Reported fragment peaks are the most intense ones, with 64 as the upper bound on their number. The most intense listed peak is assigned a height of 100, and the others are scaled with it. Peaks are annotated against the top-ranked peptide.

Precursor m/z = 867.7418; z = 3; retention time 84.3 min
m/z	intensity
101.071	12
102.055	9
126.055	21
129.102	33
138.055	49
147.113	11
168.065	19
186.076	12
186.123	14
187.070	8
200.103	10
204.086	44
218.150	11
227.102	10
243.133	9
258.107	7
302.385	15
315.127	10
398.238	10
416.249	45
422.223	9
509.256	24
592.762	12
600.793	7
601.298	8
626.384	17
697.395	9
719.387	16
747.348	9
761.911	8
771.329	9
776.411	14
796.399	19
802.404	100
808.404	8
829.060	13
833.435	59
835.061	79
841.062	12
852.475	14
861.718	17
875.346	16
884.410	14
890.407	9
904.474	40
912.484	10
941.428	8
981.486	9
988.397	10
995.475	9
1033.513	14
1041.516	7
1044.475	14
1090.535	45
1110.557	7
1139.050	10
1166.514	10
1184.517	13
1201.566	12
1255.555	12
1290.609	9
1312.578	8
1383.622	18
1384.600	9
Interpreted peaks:
- y1 +K, 147.113
- y4 +STS, 422.223
- y5 +S, 509.256
- y7 +PL, 719.387
- y8 +G, 776.411
- y9 +G, 833.435
- y10 +A, 904.474
- y11 +E, 1033.513
- y12 +G, 1090.535
- b2 +EL, 243.133
- b6, 771.329
- b7 +L, 884.410
- b8 +G, 941.428
- b11 +GGE, 1184.517
- b11 2+, 592.762
- b12 +A, 1255.555
- b13 +G, 1312.578
- b14 +A, 1383.622
- y1-H2O, 129.102
- y13-NH3, 1201.566
- y13-H2O 2+, 600.793
- b11-H2O, 1166.514
- a1, 102.055
- int(GE), 187.070
- int(AQ), 200.103
- int(GEA), 258.107
- int(QGE), 315.127
- imm. Q, 101.071
- y13-H2O 2+ isotope, 601.298
Call: ELEN(deam)HFLGGGEAGAQGEAGGPLSSTSK, 95%
PTMs: deamidation on N4; Formula: C109H169N31O43; Error: +1.7 ppm; Cleavages seen: 17 of 26; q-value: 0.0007; Observed mass: 2600.204 Da; Residues the ladder does not order: E1-L2, E3-F6, G9-E11, P21-L22, S24-S26

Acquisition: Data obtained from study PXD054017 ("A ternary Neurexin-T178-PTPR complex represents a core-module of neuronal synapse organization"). Organisms in this study: Mus musculus and Rattus norvegicus. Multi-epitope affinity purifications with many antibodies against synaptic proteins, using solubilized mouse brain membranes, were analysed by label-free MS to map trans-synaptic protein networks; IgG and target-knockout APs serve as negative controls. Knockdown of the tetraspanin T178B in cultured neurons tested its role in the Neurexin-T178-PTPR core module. Recorded for this sample: material: brain membrane fraction; treatment: none (input membranes); method: Q Exactive HF-X, HCD top25. Digestion protease: trypsin. Fragmentation: HCD.